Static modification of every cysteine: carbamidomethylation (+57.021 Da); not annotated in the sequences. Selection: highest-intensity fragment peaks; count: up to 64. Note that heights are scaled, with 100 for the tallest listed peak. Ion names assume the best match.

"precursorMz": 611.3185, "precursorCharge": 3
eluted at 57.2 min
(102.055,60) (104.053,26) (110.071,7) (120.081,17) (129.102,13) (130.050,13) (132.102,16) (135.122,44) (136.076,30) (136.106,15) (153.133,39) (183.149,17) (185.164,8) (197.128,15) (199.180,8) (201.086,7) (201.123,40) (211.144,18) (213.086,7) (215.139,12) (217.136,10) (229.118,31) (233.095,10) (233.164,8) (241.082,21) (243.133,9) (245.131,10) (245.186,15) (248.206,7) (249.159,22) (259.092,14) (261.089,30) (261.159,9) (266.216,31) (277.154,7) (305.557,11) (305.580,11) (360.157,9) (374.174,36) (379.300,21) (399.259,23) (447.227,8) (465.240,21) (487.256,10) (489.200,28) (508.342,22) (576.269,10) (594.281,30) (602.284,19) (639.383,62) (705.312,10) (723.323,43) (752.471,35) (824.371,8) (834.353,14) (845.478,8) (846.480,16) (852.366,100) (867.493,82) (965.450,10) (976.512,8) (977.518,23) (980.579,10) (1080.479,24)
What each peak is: 153.133 y1 +K[Label:13C(6)] | 266.216 y2 +L | 379.300 y3 +L | 508.342 y4 +E | 639.383 y5 +M | 752.471 y6 +I | 867.493 y7 +D | 980.579 y8 +I | 465.240 b5 | 594.281 b6 +E | 723.323 b7 +E | 852.366 b8 +E | 965.450 b9 +I | 1080.479 b10 +D | 135.122 y1-H2O | 136.106 y1-NH3 | 248.206 y2-H2O | 447.227 b5-H2O | 576.269 b6-H2O | 705.312 b7-H2O | 834.353 b8-H2O | 824.371 a8 | 201.123 int ID-CO | 215.139 int EI-CO | 217.136 int IM-CO | 229.118 int ID | 233.095 int ME-CO | 241.082 int EE-H2O | 243.133 int EI | 245.131 int IM | 259.092 int EE | 261.089 int ME | 360.157 int DIM | 374.174 int IME | 487.256 int IMEL | 489.200 int DIME | 102.055 immonium E | 104.053 immonium M
Best candidate: K[Label:13C(6)]GSGEEEEIDIMELLK[Label:13C(6)] (confidence 0.99)
Formula: C65[13C]12H130N18O30S
Calculated mass: 1830.9324 Da
Error: +0.7 ppm
Share of listed intensity explained: 74%
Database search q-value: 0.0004
Observed mass: 1830.934 Da

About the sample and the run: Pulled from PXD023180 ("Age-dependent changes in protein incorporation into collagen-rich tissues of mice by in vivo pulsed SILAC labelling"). Sampled organism(s): Mus musculus. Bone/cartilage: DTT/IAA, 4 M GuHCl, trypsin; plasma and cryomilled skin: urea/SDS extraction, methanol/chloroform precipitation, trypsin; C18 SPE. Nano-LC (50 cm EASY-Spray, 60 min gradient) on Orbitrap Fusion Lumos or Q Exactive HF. Sample details: treatment: pulsed SILAC heavy lysine diet. Proteolytic enzyme: trypsin. How were the ions fragmented? By HCD.